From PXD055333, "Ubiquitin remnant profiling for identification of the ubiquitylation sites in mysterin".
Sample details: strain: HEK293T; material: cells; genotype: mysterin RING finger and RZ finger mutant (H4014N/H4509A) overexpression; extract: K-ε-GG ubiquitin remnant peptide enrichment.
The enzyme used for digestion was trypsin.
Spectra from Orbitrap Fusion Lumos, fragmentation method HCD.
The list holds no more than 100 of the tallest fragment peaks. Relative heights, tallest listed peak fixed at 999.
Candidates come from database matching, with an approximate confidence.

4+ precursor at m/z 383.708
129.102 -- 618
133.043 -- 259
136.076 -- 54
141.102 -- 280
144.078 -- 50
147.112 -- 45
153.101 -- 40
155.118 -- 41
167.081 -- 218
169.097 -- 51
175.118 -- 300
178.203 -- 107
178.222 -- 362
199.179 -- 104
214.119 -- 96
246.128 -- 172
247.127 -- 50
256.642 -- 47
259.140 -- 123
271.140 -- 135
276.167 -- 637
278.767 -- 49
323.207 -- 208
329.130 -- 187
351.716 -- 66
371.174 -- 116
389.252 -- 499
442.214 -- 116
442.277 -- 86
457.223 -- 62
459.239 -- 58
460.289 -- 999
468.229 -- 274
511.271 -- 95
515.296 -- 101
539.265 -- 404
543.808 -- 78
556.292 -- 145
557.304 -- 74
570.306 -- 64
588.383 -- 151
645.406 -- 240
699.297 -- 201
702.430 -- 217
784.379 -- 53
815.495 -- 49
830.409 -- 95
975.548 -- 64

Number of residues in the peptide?
The peptide is 12 residues long.

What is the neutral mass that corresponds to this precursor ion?
Computed: 1530.803 Da. Method: (m/z − 1.00728) × 4.

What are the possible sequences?
* EMKPAC[Carbamidomethyl]IK[GG]ALTR: 0.99

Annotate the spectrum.
460.289 y4; 276.167 y2; 389.252 y3; 539.265 b5-H2O; 175.118 y1; 141.102 internal-PA-CO; 468.229 b4-H2O; 133.043 immonium C(cam); 702.430 y5; 699.297 b6-H2O; 329.130 internal-PAC[Carbamidomethyl]; 259.140 y2-NH3; 442.214 internal-PAC[Carbamidomethyl]I; 371.174 b3-H2O; 511.271 p+++; 442.277 y4-H2O; 351.716 y5++; 975.548 y7; 457.223 internal-KPAC[Carbamidomethyl]; 169.097 internal-PA; 815.495 y6

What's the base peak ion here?
At m/z 460.289 the ion is y4, which denotes the last 4 residues (ALTR), charge 1+.

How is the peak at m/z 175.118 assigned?
The signal at m/z 175.118 is annotated y1: the last residue (R), charge 1+.

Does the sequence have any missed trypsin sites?
No missed sites.